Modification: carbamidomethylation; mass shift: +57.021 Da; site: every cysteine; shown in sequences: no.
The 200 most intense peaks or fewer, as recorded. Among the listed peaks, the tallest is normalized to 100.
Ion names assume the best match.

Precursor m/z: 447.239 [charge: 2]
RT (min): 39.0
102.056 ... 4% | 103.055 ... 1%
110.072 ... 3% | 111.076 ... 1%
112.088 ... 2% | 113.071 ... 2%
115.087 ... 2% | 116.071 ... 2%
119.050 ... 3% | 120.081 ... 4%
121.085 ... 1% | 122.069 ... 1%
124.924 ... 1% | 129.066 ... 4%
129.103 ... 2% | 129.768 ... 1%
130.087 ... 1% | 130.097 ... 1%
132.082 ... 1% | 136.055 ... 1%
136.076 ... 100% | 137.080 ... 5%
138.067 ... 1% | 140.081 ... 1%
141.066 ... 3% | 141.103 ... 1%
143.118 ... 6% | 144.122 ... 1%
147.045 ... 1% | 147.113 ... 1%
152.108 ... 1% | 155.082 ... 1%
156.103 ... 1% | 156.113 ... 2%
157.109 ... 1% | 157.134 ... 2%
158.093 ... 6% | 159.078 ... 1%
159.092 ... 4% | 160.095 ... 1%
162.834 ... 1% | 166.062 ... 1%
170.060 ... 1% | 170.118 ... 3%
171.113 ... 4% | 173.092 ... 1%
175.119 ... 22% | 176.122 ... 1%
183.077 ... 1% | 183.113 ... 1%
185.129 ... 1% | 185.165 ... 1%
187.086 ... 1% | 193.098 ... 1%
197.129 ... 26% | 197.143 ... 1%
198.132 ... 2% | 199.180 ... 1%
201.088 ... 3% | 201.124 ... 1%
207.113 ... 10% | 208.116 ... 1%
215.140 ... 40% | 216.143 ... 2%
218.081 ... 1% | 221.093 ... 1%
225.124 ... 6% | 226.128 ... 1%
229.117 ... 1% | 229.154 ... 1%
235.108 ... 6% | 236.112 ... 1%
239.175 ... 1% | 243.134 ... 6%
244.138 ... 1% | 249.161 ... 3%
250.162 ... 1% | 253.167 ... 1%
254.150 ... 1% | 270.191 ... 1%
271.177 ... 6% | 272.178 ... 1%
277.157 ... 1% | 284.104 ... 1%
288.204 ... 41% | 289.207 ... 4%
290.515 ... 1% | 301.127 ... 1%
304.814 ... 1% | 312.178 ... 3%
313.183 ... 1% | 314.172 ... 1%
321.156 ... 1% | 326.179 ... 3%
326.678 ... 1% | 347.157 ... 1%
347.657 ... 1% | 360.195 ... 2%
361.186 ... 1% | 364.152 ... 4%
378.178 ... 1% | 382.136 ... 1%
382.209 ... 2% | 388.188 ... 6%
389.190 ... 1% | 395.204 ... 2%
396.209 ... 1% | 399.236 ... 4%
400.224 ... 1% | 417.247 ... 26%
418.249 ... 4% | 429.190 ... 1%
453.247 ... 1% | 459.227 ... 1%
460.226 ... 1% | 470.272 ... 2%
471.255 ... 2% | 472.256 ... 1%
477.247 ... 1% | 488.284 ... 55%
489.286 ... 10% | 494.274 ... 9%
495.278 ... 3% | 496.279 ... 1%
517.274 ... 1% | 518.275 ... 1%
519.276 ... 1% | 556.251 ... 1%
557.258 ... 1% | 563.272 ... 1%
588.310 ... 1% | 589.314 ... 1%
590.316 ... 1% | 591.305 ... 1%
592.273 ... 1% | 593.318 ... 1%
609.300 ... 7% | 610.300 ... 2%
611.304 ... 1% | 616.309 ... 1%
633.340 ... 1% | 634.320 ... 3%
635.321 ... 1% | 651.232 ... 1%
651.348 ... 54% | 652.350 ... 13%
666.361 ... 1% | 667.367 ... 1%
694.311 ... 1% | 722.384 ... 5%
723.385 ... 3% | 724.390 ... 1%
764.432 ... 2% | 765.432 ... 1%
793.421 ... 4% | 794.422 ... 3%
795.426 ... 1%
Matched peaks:
ion	m/z
immonium Y	136.076
y4	488.284
y5	651.348
y2	288.204
a2	215.140
y3	417.247
y1	175.119
y5 M+1	652.350
y4 M+1	489.286
int. YA-CO	207.113
int. YA	235.108
y1-NH3	158.093
b2	243.134
b3-H2O	388.188
y2-NH3	271.177
b2-H2O	225.124
immonium Y M+1	137.080
a1	102.056
y3 M+1	418.249
y2 M+1	289.207
int. YAE	364.152
y3-H2O	399.236
int. AE	201.088
y5-NH3	634.320
int. LY-CO	249.161
y5^2	326.179
a2 M+1	216.143
y6	764.432
y4-NH3	471.255
y4-H2O	470.272
immonium R-NH3	112.088
y3-NH3	400.224
b3-H2O M+1	389.190
y1 M+1	176.122
y2-NH3 M+1	272.178
b4-H2O	459.227
y5^2 M+1	326.678
int. AEL	314.172
y6 M+1	765.432
int. AE-CO	173.092
y2-H2O	270.191
int. YA-CO M+1	208.116
y5-NH3 M+1	635.321
b2 M+1	244.138
y1-H2O	157.109
b2-H2O M+1	226.128
int. YA M+1	236.112
int. LY-CO M+1	250.162
y5-H2O	633.340
int. LY	277.157
y4-NH3 M+1	472.256
int. AE-H2O	183.077
b4-H2O M+1	460.226
Match: ELYAELR, 0.98
Modified residues: none
Molecular formula: C40H64N10O13
Monoisotopic mass: 892.4654 Da
Explained intensity: 76%
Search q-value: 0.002
Peptide ends: one end was not made by the enzyme
Residues whose order the peaks leave open: none

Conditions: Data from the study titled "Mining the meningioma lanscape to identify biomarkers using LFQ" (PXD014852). Origin (species): Homo sapiens. Label-free global proteomics of surgically resected meningioma tissue and non-tumor controls (dura and arachnoid mater) from individual patients, analysed by WHO grade and radiological parameters to find prognostic markers. This deposit contains a single run from a meningioma tissue sample. Sample details: material: brain tumor tissue; clinical group: meningioma. Digested with trypsin. Acquired on Q Exactive with HCD.